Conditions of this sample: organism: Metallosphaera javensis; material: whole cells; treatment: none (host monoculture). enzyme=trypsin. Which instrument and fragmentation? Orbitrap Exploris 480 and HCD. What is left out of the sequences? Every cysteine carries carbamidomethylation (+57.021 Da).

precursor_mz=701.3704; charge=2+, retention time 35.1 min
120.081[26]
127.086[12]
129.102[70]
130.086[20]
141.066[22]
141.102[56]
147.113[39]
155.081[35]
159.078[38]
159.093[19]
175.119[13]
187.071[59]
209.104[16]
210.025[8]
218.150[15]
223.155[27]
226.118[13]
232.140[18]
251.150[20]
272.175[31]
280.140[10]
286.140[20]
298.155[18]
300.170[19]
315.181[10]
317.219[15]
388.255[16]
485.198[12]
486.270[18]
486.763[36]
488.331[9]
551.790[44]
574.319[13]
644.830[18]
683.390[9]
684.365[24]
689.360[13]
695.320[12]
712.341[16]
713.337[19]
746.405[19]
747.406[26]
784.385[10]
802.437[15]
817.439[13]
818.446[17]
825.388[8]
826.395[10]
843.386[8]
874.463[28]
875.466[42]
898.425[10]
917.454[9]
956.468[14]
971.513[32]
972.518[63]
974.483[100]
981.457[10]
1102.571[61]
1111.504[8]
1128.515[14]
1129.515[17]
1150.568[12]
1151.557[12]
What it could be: {"IWKGDLDNELAK": 0.99}
Molecular formula: C63H100N16O20
Calculated monoisotopic mass: 1400.7300 Da
Precursor mass error: -2.7 ppm
Explained intensity: 33%
Bonds covered: 8 of 11
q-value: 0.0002
Residues the ladder does not order: L6-D7, N8-L10
Peak identities: [(147.113, "y1"), (218.150, "y2"), (574.319, "y5"), (802.437, "y7"), (917.454, "y8"), (974.483, "y9"), (1102.571, "y10"), (551.790, "y10(2+)"), (644.830, "y11(2+)"), (300.170, "b2"), (129.102, "y1-H2O"), (130.086, "y1-NH3"), (956.468, "y9-H2O"), (272.175, "a2"), (159.093, "imm W")]
Further peaks fit a co-eluting peptide: GEVFAAHANTEPGAGSDVAGIK/3 at m/z 700.01, with b2 187.071, b3 286.140, y3 317.219, y4 388.255, b7 712.341, y8 746.405, y9 817.439, y10 874.463, y11 971.513